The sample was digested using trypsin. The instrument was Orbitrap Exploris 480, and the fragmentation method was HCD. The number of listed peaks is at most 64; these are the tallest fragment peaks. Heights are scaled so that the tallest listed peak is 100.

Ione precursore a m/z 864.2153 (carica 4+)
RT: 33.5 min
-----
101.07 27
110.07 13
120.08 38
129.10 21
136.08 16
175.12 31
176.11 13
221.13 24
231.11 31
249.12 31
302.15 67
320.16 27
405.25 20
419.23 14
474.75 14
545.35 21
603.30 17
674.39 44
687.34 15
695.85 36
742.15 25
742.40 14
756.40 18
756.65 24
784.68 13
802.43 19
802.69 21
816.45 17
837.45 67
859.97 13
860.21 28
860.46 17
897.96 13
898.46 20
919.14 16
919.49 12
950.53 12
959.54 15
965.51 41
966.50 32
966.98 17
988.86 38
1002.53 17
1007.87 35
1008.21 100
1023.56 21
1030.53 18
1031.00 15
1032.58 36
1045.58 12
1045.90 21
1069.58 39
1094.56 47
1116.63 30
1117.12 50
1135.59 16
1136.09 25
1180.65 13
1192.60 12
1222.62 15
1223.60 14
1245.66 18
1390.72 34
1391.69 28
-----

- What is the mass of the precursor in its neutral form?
  Evaluating 4 × (m/z − 1.00728) gives 3452.832 Da.

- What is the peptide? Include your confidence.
  FTALGPLLEKNPLGAHGISFPAQEQYEELKR
Probability correct: 0.99

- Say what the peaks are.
  1008.21 [y27+++ M+1] | 302.15 [b3-H2O+] | 837.45 [y6+] | 1094.56 [y8+] | 674.39 [y5+] | 965.51 [y7+] | 988.86 [y26+++] | 120.08 [imm. F] | 695.85 [y11++] | 1032.58 [b20++] | 1007.87 [y27+++] | 1390.72 [y11+] | 966.50 [y16++] | 231.11 [b2-H2O+] | 175.12 [y1+] | 249.12 [b2+] | 1116.63 [b22++] | 320.16 [b3+] | 101.07 [imm. Q] | 1136.09 [y20++ M+1] | 221.13 [a2+] | 1023.56 [b20-H2O++] | 545.35 [y4+] | 898.46 [y15++ M+1] | 1030.53 [y18++] | 603.30 [y9-NH3++] | 1135.59 [y20++] | 136.08 [imm. Y] | 1222.62 [y9+] | 687.34 [y18+++] | 474.75 [y7-NH3++] | 419.23 [y6++] | 110.07 [imm. H] | 859.97 [parent-NH3++++] | 897.96 [y15++] | 1180.65 [b23++] | 1192.60 [y21++] | 950.53 [b19-NH3++] | 1045.58 [y28+++]

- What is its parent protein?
  nitrate reductase (quinone) (DEACI_1355, A0A8S0WF62), residues 891 to 921.

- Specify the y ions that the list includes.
  y1, y4, y5, y6, y7, y8, y9, y11, y15, y16, y18, y20, y21, y26, y27 and y28.